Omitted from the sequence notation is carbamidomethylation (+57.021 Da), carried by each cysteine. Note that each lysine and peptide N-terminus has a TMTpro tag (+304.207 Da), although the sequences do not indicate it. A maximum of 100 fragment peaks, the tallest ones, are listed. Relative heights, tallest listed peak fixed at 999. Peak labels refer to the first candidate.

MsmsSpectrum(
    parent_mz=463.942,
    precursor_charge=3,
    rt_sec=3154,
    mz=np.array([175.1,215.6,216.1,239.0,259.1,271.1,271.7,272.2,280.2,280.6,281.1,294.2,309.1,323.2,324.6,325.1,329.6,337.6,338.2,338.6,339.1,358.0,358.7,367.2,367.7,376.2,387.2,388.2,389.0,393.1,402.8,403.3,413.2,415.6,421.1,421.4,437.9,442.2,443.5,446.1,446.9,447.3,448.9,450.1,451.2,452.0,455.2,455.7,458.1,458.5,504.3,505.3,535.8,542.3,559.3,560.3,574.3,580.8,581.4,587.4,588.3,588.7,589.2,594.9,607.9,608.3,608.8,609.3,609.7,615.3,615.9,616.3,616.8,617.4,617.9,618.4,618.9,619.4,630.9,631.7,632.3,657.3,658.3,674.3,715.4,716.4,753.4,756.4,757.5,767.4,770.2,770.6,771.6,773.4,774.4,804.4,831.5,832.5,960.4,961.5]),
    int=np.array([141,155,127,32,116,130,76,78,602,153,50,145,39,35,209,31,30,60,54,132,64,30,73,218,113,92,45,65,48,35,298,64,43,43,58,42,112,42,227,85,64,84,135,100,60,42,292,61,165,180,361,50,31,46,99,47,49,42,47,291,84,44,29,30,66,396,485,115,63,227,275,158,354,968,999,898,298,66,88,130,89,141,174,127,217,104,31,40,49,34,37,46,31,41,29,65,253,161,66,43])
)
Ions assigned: 175.1 [y1], 559.3 [y4], 280.2 [y4^2], 674.3 [y5], 337.6 [y5^2], 773.4 [y6], 387.2 [y6^2], 376.2 [b1], 504.3 [b2], 617.4 [b3], 831.5 [b5], 960.4 [b6], 608.8 [b8^2], 458.1 [prec-18^3], 505.3 [b2 iso1], 560.3 [y4 iso1], 832.5 [b5 iso1], 961.5 [b6 iso1]
Putative IDs: {"AQLVDEVRR": "confident, 99%"}
Modified residues: only the fixed ones; Formula: C53[13C]7H105N17[15N]2O18; Bonds covered: 7 of 8; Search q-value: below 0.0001

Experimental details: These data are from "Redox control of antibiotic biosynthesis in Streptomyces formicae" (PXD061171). In terms of species, the sample is from Streptomyces formicae. Recorded for this sample: material: whole-cell biomass; medium: SFM agar; time: 5 days growth. Digest: trypsin. Acquisition details: instrument Orbitrap Eclipse, fragmentation CID. Low-resolution MS/MS; allow 0.5 m/z on fragment masses.